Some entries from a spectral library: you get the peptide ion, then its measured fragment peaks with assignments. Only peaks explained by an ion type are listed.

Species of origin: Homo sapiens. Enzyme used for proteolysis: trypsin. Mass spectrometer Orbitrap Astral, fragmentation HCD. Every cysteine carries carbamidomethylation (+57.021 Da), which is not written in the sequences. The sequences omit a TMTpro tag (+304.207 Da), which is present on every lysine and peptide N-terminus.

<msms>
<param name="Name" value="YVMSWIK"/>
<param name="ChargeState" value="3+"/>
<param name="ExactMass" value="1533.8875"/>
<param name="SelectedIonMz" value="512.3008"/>
<mz_array>136.075 159.092 219.078 305.216 375.742 440.284 451.318 468.281 539.348 564.403 567.345 698.386 767.407 785.418 953.485 971.499</mz_array>
<intensity_array>8 100 9 15 8 13 98 46 12 58 58 25 45 41 15 11</intensity_array>
<label>"imm(Y)" "imm(W)" "internal MS" "tag ion" "y3^2" "a1" "y1" "b1" "a2" "y2" "b2" "b3" "b4-H2O" "b4" "b5-H2O" "b5"</label>
</msms>
Certainty: firm, 99%

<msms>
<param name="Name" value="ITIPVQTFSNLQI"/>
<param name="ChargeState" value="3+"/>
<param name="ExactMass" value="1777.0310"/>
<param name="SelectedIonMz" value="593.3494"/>
<mz_array>120.080 169.133 197.128 202.081 212.103 221.128 230.113 242.149 243.133 249.123 260.160 305.214 315.166 325.186 349.149 390.304 418.297 426.233 501.337 519.345 604.433 614.417 632.428 828.552 956.607</mz_array>
<intensity_array>16 14 18 6 8 6 4 18 12 6 4 4 4 19 3 6 22 4 22 67 13 19 100 24 8</intensity_array>
<label>"imm(F)" "internal PV-CO" "internal PV" "internal SN" "internal QT-H2O" "internal TF-CO" "internal QT" "y2-H2O" "y2-NH3" "internal TF" "y2" "tag ion" "internal SNL" "internal PVQ" "internal FSN" "a1" "b1" "internal PVQT" "b2-H2O" "b2" "a3" "b3-H2O" "b3" "b5" "b6"</label>
</msms>
Certainty: firm, 99%

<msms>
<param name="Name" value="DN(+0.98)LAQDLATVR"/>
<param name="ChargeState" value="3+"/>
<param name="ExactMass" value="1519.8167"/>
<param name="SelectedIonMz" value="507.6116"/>
<mz_array>158.092 175.119 200.102 201.123 229.117 244.092 274.186 358.206 375.234 420.242 428.264 446.271 535.267 559.357 620.362 648.351 656.370 674.380 691.392 719.392 784.427 785.413 802.440 847.443 962.470</mz_array>
<intensity_array>7 34 11 9 11 6 6 5 9 7 7 56 100 47 12 92 10 38 6 31 10 18 30 6 15</intensity_array>
<label>"y1-NH3" "y1" "internal AQ" "internal TV" "internal N(+0.98)L" "internal QD" "y2" "y3-NH3" "y3" "b1" "y4-H2O" "y4" "b2" "y5" "a3" "b3" "y6-H2O" "y6" "a4" "b4" "y7-H2O" "y7-NH3" "y7" "b5" "b6"</label>
</msms>
Certainty: firm, 99%